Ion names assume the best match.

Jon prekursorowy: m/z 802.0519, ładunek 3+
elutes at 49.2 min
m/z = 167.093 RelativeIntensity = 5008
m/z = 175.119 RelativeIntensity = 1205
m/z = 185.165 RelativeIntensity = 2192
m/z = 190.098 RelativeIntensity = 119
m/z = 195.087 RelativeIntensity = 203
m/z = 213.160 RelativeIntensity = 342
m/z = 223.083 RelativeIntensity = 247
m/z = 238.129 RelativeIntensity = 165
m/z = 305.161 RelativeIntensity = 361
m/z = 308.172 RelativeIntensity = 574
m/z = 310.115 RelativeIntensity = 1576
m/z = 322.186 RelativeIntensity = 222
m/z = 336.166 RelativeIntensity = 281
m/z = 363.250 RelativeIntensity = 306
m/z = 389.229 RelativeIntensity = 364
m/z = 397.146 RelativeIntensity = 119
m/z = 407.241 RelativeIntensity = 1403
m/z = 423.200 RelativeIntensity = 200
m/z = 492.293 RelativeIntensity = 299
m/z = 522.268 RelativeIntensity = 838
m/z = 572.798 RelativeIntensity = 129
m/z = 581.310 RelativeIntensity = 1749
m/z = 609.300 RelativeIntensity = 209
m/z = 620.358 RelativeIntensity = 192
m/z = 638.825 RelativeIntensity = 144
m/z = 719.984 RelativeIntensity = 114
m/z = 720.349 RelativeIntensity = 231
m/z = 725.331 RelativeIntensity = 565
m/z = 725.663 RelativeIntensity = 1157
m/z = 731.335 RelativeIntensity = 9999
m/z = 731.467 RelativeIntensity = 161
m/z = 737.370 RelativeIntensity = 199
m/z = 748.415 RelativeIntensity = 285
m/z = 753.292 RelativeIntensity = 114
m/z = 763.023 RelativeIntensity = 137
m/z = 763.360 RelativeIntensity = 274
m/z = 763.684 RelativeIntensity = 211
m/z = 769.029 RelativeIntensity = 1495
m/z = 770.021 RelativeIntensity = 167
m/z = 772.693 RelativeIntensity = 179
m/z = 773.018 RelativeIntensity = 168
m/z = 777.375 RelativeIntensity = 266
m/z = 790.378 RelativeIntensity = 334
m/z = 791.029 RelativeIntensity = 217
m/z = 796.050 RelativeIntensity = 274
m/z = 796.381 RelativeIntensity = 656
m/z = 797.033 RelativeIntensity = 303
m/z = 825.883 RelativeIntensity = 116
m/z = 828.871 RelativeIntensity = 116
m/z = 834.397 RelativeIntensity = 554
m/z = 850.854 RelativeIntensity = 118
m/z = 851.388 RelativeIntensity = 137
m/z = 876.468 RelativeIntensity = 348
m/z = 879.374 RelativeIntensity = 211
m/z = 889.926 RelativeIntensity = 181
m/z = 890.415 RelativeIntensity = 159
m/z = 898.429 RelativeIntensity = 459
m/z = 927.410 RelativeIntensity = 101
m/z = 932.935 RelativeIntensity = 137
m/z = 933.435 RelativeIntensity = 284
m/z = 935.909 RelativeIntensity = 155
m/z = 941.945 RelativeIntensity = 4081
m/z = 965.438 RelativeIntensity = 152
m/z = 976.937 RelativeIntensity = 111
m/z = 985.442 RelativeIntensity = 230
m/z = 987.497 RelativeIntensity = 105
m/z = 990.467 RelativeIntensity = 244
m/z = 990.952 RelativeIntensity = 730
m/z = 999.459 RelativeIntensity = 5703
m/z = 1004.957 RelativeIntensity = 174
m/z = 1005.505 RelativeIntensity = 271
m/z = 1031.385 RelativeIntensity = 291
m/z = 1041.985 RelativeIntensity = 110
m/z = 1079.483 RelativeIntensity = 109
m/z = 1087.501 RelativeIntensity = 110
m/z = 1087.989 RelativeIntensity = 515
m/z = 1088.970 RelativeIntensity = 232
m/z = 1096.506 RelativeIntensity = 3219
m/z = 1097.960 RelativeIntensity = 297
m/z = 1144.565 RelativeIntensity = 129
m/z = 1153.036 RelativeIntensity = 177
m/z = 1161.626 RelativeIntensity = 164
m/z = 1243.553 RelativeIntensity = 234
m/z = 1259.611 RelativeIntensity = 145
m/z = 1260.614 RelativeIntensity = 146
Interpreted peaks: 175.119 is y1, 322.186 is y2, 492.293 is y4, 620.358 is y5, 748.415 is y6, 876.468 is y7, 1005.505 is y8, 1161.626 is y9, 581.310 is y9^2, 638.825 is y10^2, 720.349 is y11^2, 777.375 is y12^2, 834.397 is y13^2, 898.429 is y14^2, 941.945 is y15^2, 999.459 is y16^2, 1096.506 is y17^2, 731.335 is y17^3, 1153.036 is y18^2, 769.029 is y18^3, 213.160 is b2, 407.241 is b3, 522.268 is b4, 609.300 is b5, 965.438 is b8, 828.871 is b13^2, 985.442 is b16^2, 1041.985 is b17^2, 305.161 is y2-NH3, 987.497 is y8-H2O, 572.798 is y9-NH3^2, 1259.611 is y10-NH3, 825.883 is y13-NH3^2, 932.935 is y15-H2O^2, 933.435 is y15-NH3^2, 990.952 is y16-NH3^2, 1087.501 is y17-H2O^2, 1087.989 is y17-NH3^2, 389.229 is b3-H2O, 976.937 is b16-NH3^2, 185.165 is a2, 796.050 is precursor-H2O^3, 796.381 is precursor-NH3^3, 308.172 is internal-IH(+57.02), 310.115 is internal-H(+57.02)D, 397.146 is internal-H(+57.02)DS, 423.200 is internal-IH(+57.02)D, 1260.614 is y10-NH3 iso1
Call: VIH(+57.02)DSQNNYDREQQQGLFR - 90%
Mods: carbamidomethylation on H3; Formula: C101H154N34O35; Error: +1.0 ppm; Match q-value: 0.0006; Protein: Vitellogenin (VG, Q27309); Position in protein: 156-174; Order not shown by the fragments: none

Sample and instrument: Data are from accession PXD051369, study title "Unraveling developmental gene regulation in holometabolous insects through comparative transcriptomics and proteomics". The sample was sourced from Bombyx mori. Recorded for this sample: material: whole animal; time: egg, freshly laid (white); stage: egg. Enzyme: trypsin. Acquisition details: instrument Orbitrap Exploris 480, fragmentation HCD.